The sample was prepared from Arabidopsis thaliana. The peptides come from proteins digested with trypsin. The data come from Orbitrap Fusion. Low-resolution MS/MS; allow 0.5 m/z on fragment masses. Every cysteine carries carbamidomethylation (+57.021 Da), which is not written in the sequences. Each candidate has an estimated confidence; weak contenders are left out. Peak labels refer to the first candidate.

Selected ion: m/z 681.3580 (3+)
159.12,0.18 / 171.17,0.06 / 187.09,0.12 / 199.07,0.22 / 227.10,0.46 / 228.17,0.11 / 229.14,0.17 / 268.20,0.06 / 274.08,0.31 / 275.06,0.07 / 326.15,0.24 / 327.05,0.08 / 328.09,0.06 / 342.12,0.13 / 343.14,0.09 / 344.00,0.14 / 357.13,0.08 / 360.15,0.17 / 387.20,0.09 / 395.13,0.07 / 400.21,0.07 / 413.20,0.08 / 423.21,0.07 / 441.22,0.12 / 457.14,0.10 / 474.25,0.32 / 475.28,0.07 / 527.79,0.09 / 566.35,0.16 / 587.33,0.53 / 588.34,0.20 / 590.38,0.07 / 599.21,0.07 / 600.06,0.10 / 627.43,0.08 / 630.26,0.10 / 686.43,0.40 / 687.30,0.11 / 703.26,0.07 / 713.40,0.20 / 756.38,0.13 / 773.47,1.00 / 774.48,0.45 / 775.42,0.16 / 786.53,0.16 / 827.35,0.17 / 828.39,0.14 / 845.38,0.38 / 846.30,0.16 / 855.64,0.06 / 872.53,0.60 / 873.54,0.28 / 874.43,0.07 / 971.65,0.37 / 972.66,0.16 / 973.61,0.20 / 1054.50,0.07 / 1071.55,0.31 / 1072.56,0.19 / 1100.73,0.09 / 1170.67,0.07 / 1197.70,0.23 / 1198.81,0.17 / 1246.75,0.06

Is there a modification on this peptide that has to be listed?
Modifications to report: none.

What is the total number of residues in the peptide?
19 residues.

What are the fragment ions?
- 360.15: y3
- 474.25: y4
- 587.33: y5
- 686.43: y6
- 344.00: y6++
- 773.47: y7
- 872.53: y8
- 971.65: y9
- 1100.73: y10
- 1197.70: y11
- 599.21: y11++
- 274.08: b3
- 387.20: b4
- 630.26: b6
- 845.38: b8
- 423.21: b8++
- 1071.55: b10
- 1170.67: b11
- 229.14: y2-NH3
- 342.12: y3-H2O
- 756.38: y7-NH3
- 855.64: y8-NH3
- 590.38: y11-H2O++
- 713.40: b7-H2O
- 827.35: b8-H2O
- 1054.50: b10-NH3
- 703.26: a7
- 475.28: y4 M+1
- 588.34: y5 M+1
- 687.30: y6 M+1
- 774.48: y7 M+1
- 846.30: b8 M+1
- 873.54: y8 M+1
- 972.66: y9 M+1
- 1072.56: b10 M+1
- 1198.81: y11 M+1

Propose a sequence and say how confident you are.
AAMLDQTNPEVVSVLNNVK
ID confidence: very high

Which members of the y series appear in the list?
y3, y4, y5, y6, y7, y8, y9, y10 and y11.

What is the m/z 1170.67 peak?
The ion observed at m/z 1170.67 is b11. It represents the first 11 residues (AAMLDQTNPEV), charge 1+.

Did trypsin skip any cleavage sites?
None.